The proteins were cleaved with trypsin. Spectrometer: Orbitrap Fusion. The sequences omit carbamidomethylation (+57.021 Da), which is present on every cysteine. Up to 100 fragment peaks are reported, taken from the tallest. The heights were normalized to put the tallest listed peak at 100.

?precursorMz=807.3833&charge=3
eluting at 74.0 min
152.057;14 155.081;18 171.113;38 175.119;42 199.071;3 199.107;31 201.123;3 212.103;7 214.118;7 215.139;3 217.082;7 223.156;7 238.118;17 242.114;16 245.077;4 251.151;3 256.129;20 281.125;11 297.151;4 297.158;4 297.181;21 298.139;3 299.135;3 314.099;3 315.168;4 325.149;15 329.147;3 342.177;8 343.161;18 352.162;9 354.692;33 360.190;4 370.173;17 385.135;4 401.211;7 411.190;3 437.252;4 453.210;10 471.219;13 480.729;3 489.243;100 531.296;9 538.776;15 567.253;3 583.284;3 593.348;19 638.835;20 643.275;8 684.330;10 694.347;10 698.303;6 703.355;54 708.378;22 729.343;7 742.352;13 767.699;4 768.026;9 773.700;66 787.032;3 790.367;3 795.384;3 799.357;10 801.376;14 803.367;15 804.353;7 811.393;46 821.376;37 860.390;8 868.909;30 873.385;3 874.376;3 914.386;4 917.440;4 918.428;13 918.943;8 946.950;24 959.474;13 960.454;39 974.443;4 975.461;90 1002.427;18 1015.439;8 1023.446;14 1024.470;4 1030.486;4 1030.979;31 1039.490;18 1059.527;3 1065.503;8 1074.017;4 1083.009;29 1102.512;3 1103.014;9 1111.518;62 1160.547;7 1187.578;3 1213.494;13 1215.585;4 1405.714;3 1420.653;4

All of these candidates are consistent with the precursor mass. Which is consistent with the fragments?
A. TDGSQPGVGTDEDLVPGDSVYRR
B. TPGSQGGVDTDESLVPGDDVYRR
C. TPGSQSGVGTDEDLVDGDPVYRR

Candidate B. Totals of matched b and y ions: 14 for A, 24 for B and 13 for C.

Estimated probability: 98%
Peak identities: internal PG 155.081 | a2 171.113 | y1 175.119 | internal DT-H2O 199.071 | b2 199.107 | internal SL 201.123 | internal GGV 214.118 | internal DT 217.082 | b3-H2O 238.118 | internal PGS 242.114 | internal DE 245.077 | b3 256.129 | y4²⁺ 297.181 | a4 315.168 | b4-H2O 325.149 | internal GGVD 329.147 | internal QGGV 342.177 | b4 343.161 | y5²⁺ 354.692 | internal PGSQ 370.173 | internal PGDD 385.135 | b5-H2O 453.210 | b5 471.219 | y8-NH3²⁺ 480.729 | y8²⁺ 489.243 | y9²⁺ 538.776 | b7-H2O 567.253 | y4 593.348 | y11²⁺ 638.835 | b8 684.330 | y12-H2O²⁺ 694.347 | y12²⁺ 703.355 | y5 708.378 | y22³⁺ 773.700 | b9 799.357 | parent-H2O³⁺ 801.376 | y14²⁺ 811.393 | y15-NH3²⁺ 860.390 | y15²⁺ 868.909 | y17²⁺ 946.950 | y8-H2O 959.474 | y8-NH3 960.454 | y18²⁺ 975.461 | b11 1015.439 | y19-H2O²⁺ 1030.486 | y19-NH3²⁺ 1030.979 | y19²⁺ 1039.490 | y9-NH3 1059.527 | y20²⁺ 1083.009 | y21-H2O²⁺ 1102.512 | y21-NH3²⁺ 1103.014 | y21²⁺ 1111.518 | b13-H2O 1213.494 | y12 1405.714